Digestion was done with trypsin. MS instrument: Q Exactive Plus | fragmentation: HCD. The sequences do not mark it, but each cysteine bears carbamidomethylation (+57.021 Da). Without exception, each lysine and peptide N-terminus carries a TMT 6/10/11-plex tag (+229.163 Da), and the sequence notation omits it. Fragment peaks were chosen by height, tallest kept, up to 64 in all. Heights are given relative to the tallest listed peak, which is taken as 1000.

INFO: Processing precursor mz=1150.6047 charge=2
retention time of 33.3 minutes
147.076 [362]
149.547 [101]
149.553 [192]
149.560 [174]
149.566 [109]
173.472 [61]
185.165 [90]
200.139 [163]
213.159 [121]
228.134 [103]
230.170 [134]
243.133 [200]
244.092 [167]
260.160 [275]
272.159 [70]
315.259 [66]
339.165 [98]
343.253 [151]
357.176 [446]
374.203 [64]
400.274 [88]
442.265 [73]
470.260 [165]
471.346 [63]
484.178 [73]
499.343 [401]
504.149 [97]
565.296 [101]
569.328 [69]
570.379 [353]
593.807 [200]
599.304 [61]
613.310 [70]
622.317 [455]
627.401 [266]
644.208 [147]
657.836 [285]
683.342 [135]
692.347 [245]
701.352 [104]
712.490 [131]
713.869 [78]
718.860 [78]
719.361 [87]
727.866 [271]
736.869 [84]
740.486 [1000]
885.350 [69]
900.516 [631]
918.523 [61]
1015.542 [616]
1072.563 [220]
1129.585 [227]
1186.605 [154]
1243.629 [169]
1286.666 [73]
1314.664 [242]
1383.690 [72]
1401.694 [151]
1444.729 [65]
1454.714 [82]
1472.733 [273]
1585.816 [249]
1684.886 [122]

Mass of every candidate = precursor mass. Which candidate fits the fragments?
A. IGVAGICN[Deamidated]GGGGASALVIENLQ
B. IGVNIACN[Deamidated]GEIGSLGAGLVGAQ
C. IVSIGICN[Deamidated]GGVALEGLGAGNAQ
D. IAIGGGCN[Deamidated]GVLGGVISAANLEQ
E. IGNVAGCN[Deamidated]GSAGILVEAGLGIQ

IGVAGICN[Deamidated]GGGGASALVIENLQ, option A. Matches (b and y ions) = 20 for A, 7 for B, 2 for C, 3 for D and 5 for E.

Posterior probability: 99%
Peak assignments: y1 at 147.076, y2 at 260.160, y3 at 374.203, b1 at 343.253, b2 at 400.274, b3 at 499.343, b4 at 570.379, b5 at 627.401, b6 at 740.486, b7 at 900.516, b8 at 1015.542, b9 at 1072.563, b10 at 1129.585, b11 at 1186.605, b12 at 1243.629, b13 at 1314.664, b14 at 1401.694, b15 at 1472.733, b16 at 1585.816, b17 at 1684.886, y2-NH3 at 243.133, y3-NH3 at 357.176, y5-NH3 at 599.304, b14-H2O at 1383.690, b15-H2O at 1454.714, a1 at 315.259, a3 at 471.346, a6 at 712.490, a13 at 1286.666, a15 at 1444.729, int(LV-CO) at 185.165, int(NL-CO) at 200.139, int(LV) at 213.159, int(NL) at 228.134, int(EN) at 244.092, int(SAL) at 272.159, int(IENL) at 470.260, intact tag at 230.170